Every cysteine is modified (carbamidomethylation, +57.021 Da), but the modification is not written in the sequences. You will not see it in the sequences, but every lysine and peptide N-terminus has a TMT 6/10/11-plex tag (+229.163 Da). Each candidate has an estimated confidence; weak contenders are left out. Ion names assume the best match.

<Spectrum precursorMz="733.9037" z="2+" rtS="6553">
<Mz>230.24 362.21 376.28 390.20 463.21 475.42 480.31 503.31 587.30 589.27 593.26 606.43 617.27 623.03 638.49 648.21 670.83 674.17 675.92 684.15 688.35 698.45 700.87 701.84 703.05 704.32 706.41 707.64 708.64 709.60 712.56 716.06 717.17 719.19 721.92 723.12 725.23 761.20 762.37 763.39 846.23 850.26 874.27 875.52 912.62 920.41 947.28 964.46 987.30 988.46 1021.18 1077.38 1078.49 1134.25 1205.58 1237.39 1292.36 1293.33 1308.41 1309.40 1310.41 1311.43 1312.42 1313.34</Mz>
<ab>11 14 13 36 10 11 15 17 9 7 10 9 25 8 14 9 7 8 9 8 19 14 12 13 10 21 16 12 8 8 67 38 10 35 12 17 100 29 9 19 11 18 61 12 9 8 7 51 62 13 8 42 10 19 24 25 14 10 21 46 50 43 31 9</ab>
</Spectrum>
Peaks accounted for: 480.31: y4; 593.26: y5 +L; 706.41: y6 +L; 763.39: y7 +G; 850.26: y8 +S; 964.46: y9 +N; 1077.38: y10 +L; 390.20: b1 +C; 503.31: b2 +L; 617.27: b3 +N; 704.32: b4 +S; 761.20: b5 +G; 874.27: b6 +L; 987.30: b7 +L; 1205.58: b9 +FA; 463.21: y4-NH3; 688.35: y6-H2O; 947.28: y9-NH3; 362.21: a1; 475.42: a2; 589.27: a3; 725.23: precursor-H2O++; 762.37: b5 M+1; 988.46: b7 M+1; 1078.49: y10 M+1
Ranking: {"CLNSGLLFASR": "almost certain"}
Theoretical neutral mass: 1465.7914 Da; Precursor mass error: +1.0 ppm; Matched intensity: 49%; Bond coverage: 8 of 10; Protein match: Sphingomyelin phosphodiesterase 3 (SMPD3, Q9NY59); Protein positions: 402-412; Protein's organism: Homo sapiens; Precursor neutral mass: 1465.793 Da; Order taken from the database: F8-A9, S10-R11

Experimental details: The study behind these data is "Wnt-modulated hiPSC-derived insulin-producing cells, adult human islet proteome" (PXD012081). The sample originates from Homo sapiens. Conditions of this sample: run type: fraction series; material: hiPSC-derived pancreatic endocrine cells and adult pancreatic islets (mixed in TMT pool); extract: basic pH reversed-phase peptide fraction. Digestion protease: trypsin. The fragmentation method was CID, and the measurements were made on Orbitrap Fusion. Fragment m/z values are accurate only to about 0.5.